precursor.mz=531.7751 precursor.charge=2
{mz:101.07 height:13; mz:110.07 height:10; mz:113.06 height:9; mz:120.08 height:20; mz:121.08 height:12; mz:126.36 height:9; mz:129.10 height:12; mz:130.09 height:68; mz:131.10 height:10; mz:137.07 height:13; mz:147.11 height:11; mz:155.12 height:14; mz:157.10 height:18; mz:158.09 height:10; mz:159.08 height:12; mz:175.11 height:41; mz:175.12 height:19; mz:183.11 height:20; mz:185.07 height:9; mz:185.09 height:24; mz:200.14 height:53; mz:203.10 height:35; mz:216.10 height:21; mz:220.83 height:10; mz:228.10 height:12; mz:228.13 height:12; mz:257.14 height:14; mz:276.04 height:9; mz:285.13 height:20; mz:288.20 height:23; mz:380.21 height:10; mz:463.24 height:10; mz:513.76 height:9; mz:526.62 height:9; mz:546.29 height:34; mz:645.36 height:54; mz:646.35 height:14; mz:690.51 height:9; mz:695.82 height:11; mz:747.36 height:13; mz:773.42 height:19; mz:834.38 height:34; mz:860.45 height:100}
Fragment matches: y1 175.12, y2 288.20, y4 546.29, y5 645.36, y6 773.42, y7 860.45, b2 203.10, y1-NH3 158.09, b2-H2O 185.09, a2 175.11, internal QV-CO 200.14, internal SQ 216.10, internal QV 228.13, Imm-Q 101.07
Potential peptides:
  TTSQVEELR (confidence 99%)
Molecular formula: C43H75N13O18
Calculated monoisotopic mass: 1061.5353 Da
Precursor error: +0.3 ppm
Bond coverage: 6 of 8
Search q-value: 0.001
Precursor neutral mass: 1061.536 Da

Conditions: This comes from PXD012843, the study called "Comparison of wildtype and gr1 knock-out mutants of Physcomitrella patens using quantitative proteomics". Sample source (organism): Physcomitrium patens. Protease: trypsin. Fragmentation: HCD; instrument: Q Exactive.